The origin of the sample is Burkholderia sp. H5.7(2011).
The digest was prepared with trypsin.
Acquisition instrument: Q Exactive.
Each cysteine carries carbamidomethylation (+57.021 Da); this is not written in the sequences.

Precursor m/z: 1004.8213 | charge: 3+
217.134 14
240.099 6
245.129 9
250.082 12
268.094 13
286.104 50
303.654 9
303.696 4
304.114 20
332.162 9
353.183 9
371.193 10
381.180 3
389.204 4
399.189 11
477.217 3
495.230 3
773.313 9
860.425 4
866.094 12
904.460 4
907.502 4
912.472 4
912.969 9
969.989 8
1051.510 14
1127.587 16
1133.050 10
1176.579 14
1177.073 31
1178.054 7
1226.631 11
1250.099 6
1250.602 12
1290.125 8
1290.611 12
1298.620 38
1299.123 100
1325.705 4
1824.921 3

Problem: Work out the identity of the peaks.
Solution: 1299.123 y21++ isotope, 286.104 b3-H2O, 1298.620 y21++, 1177.073 y19++ isotope, 304.114 b3, 1127.587 y9, 217.134 internal-PF-CO, 1051.510 y17++, 1176.579 y19++, 1250.602 y20++ isotope, 1226.631 y10, 399.189 b4-H2O, 1133.050 y18++, 245.129 internal-PF, 773.313 internal-PFSYYD, 332.162 internal-PFS, 969.989 y16++, 1290.125 y21-NH3++, 1250.099 y20++, 907.502 y7, 912.472 y15++, 1325.705 y11

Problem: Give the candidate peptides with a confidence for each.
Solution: ESSIPFSYYDQNQQVVGYSREFQLK - near certain

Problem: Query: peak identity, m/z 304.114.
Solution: For m/z 304.114, the assignment is b3: the first 3 residues (ESS), charge 1+.